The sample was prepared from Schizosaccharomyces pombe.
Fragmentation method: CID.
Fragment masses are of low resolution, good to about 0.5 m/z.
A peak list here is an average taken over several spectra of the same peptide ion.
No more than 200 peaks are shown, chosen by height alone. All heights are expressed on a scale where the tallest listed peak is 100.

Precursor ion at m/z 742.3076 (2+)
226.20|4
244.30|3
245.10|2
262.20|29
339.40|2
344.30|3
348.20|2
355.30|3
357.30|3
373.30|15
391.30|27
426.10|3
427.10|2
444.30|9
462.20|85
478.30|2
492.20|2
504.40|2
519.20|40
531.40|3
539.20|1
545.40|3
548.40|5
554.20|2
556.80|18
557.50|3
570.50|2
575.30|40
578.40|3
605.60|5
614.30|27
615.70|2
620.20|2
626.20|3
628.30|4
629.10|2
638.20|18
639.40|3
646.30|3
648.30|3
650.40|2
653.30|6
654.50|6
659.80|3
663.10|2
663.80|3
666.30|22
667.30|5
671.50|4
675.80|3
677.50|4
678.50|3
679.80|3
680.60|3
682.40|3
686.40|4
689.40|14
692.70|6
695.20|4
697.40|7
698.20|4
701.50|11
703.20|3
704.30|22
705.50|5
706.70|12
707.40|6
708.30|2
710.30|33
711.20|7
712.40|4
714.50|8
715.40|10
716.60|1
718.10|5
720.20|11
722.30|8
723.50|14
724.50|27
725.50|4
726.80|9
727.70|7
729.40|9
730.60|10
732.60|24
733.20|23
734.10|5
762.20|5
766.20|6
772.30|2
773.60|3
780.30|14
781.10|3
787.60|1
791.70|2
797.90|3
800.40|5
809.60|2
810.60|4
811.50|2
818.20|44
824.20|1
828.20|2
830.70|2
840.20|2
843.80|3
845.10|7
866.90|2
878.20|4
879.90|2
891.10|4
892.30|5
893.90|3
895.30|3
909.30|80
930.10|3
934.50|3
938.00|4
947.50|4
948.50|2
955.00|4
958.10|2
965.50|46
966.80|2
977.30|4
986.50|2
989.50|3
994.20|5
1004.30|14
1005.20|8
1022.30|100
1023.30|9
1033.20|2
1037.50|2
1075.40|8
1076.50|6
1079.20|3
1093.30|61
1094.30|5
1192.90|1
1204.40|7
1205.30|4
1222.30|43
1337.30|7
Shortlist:
* C[+39.9949]LDM[+15.9949]FNEIAEDK | very high, 99%
Matched intensity: 62%
Cleavages seen: 9 of 11
Source protein: Heat shock protein 90 homolog (swo1, P41887)
Protein positions: 395-406
Organism: Schizosaccharomyces pombe
Annotated peaks: 1022.30 [b8], 462.20 [y4], 909.30 [b7], 1093.30 [b9], 965.50 [y8], 818.20 [y7], 1222.30 [b10], 575.30 [y5], 519.20 [b4], 262.20 [y2], 614.30 [y10^2+], 391.30 [y3], 733.20 [parent-H2O^2+], 704.30 [y6], 666.30 [b5], 556.80 [y9^2+], 638.20 [a5], 373.30 [y3-H2O], 1004.30 [b8-H2O], 780.30 [b6], 444.30 [y4-H2O], 1023.30 [b8 isotope], 1005.20 [b8-H2O isotope], 1075.40 [b9-H2O], 1204.40 [b10-H2O], 667.30 [b5 isotope], 1094.30 [b9 isotope], 800.40 [y7-H2O], 892.30 [b7-NH3], 762.20 [b6-H2O], 947.50 [y8-H2O], 686.40 [y6-H2O], 648.30 [b5-H2O]